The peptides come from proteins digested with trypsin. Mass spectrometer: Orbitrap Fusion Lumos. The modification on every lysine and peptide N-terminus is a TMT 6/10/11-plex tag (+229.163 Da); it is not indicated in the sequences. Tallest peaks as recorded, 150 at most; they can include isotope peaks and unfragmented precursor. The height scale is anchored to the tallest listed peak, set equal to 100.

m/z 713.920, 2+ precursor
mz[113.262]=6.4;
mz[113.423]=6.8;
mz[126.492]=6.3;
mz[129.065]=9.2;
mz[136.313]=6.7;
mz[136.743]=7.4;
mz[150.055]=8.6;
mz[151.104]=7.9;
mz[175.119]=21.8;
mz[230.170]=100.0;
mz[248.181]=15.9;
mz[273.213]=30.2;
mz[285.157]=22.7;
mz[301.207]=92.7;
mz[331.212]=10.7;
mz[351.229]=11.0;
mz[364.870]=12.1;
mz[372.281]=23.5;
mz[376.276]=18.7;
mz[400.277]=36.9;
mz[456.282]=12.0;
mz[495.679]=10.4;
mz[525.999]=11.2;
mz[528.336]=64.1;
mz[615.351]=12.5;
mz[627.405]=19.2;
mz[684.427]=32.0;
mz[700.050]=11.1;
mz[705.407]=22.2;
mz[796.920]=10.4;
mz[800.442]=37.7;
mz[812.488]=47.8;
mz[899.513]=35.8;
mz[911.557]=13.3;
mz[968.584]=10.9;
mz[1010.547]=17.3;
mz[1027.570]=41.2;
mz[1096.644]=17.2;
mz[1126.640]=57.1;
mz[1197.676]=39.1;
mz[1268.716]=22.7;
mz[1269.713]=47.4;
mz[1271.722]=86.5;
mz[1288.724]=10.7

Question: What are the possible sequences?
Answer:
* AVQVGQVGQVGR (99%)

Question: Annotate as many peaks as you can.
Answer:
| m/z | ion |
|---|---|
| 175.119 | y1 |
| 331.212 | y3 |
| 615.351 | y6 |
| 800.442 | y8 |
| 899.513 | y9 |
| 1027.570 | y10 |
| 1126.640 | y11 |
| 301.207 | b1 |
| 400.277 | b2 |
| 528.336 | b3 |
| 627.405 | b4 |
| 684.427 | b5 |
| 812.488 | b6 |
| 911.557 | b7 |
| 968.584 | b8 |
| 1096.644 | b9 |
| 1010.547 | y10-NH3 |
| 273.213 | a1 |
| 372.281 | a2 |
| 705.407 | precursor-NH3²⁺ |
| 285.157 | internal-QVG |
| 230.170 | cleaved tag |